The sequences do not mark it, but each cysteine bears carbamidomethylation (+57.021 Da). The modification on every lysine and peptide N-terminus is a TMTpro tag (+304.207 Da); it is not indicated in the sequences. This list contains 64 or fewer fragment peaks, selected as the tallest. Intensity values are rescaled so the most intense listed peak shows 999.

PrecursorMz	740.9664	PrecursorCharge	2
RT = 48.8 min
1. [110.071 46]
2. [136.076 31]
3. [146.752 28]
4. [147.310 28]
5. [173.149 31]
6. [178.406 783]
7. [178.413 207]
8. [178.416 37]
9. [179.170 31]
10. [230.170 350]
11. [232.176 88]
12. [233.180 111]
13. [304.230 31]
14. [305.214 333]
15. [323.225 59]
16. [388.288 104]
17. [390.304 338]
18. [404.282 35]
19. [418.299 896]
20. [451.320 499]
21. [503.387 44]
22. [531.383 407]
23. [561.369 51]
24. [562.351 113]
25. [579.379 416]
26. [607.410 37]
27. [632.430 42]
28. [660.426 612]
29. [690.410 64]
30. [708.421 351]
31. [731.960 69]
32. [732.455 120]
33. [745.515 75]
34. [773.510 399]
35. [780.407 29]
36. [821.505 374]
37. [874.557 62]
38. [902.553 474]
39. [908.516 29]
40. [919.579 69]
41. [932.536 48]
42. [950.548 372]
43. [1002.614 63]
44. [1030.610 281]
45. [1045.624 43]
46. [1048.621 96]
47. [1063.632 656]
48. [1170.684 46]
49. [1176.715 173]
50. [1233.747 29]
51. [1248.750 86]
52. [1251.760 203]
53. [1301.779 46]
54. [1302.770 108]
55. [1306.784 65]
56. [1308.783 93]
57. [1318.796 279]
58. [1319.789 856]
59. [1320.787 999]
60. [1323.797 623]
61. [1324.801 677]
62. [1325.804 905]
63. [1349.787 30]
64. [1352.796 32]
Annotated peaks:
451.32,y_1
579.38,y_2
708.42,y_3
821.51,y_4
950.55,y_5
1063.63,y_6
418.30,b_1
531.38,b_2
660.43,b_3
773.51,b_4
902.55,b_5
1030.61,b_6
561.37,y_2-H2O
562.35,y_2-NH3
690.41,y_3-H2O
932.54,y_5-H2O
1045.62,y_6-H2O
390.30,a_1
503.39,a_2
632.43,a_3
745.52,a_4
874.56,a_5
1002.61,a_6
731.96,precursor-H2O^2+
732.46,precursor-NH3^2+
305.21,cleaved tag
Top hit: IIELEQK (secure)
Modifications: only the fixed ones | Formula: C55[13C]14H119N11[15N]4O19 | Calculated mass: 1479.9158 Da | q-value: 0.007 | Protein's organism: Homo sapiens

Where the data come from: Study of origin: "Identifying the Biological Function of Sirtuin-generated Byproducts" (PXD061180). The sample is from Homo sapiens. Experimental condition: strain: HCT116; material: cell lysate; extract: soluble fraction after 48-58 °C heat gradient; multiplexed treatments: water control, O-acetyl-ADP-ribose, ADP-ribose, nicotinamide, NAD, AMP (1 mM each). The sample was digested using trypsin. The mass spectrometer used was Orbitrap Fusion Lumos, with HCD as the fragmentation method.